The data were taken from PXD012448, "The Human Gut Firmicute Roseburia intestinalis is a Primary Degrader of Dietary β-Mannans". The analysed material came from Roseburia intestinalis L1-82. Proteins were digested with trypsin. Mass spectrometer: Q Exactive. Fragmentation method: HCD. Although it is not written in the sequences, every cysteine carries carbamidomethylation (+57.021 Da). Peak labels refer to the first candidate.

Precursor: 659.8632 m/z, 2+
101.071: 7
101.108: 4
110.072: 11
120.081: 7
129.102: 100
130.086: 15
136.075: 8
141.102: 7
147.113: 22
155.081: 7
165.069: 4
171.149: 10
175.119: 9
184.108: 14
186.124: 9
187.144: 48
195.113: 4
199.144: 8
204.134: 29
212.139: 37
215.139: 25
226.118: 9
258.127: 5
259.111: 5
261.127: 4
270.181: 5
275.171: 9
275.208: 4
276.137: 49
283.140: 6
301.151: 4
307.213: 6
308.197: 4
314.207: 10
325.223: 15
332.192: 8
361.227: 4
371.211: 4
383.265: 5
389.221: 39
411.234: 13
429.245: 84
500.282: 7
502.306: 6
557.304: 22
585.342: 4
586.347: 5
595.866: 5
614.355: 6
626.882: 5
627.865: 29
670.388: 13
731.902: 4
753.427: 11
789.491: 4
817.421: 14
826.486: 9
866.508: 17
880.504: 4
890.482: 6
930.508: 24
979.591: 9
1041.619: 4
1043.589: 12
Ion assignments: 147.113 y1; 204.134 y2; 275.171 y3; 332.192 y4; 429.245 y5; 500.282 y6; 557.304 y7; 670.388 y8; 817.421 y9; 930.508 y10; 1043.589 y11; 586.347 y12++; 276.137 b2; 389.221 b3; 502.306 b4; 890.482 b8; 129.102 y1-H2O; 130.086 y1-NH3; 186.124 y2-H2O; 753.427 y9-CH4SO; 866.508 y10-CH4SO; 979.591 y11-CH4SO; 212.139 b2-CH4SO; 258.127 b2-H2O; 259.111 b2-NH3; 325.223 b3-CH4SO; 371.211 b3-H2O; 585.342 b5-CH4SO; 826.486 b8-CH4SO; 361.227 a3; 627.865 precursor-CH4SO++; 155.081 int(PG); 226.118 int(GAP); 261.127 int(IM[+15.9949]); 283.140 int(GAPG); 101.108 imm(K)
ID: M[+15.9949]KIIM[+15.9949]LGAPGAGK - confident, 99%
Modifications: oxidation on M1 and oxidation on M5; Formula: C57H103N15O16S2; Calculated mass: 1317.7149 Da; Error: -2.3 ppm; Intensity explained: 73%; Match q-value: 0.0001; Protein's organism: Roseburia intestinalis; Precursor neutral mass: 1317.712 Da